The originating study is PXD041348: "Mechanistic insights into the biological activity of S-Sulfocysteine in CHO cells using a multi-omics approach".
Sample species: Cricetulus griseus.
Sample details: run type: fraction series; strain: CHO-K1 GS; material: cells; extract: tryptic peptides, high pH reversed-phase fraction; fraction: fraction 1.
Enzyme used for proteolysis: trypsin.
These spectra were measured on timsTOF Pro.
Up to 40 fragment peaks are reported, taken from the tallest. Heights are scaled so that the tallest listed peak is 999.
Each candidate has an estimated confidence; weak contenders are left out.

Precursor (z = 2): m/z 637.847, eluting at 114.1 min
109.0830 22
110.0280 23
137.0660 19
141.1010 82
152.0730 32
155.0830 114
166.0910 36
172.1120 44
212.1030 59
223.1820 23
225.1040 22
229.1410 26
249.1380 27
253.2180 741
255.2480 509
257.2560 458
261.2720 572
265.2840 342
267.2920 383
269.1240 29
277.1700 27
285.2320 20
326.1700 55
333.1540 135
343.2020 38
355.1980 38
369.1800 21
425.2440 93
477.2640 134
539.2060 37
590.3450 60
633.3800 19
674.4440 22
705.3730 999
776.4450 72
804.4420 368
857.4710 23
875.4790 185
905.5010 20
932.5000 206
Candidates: {"(+304.21)-GDLDVAGPNL": "high"}
Mods: a TMTpro tag on the N-terminus
Calculated mass: 1273.6839 Da
Share of listed intensity explained: 35%
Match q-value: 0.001
Measured neutral mass: 1273.679 Da
Specificity: one end was not made by the enzyme
Matched peaks: 269.1240: internal GPN; 326.1700: y3-NH3; 477.2640: b2; 590.3450: b3; 705.3730: b4; 776.4450: a5; 804.4420: b5; 857.4710: b6-H2O; 875.4790: b6; 932.5000: b7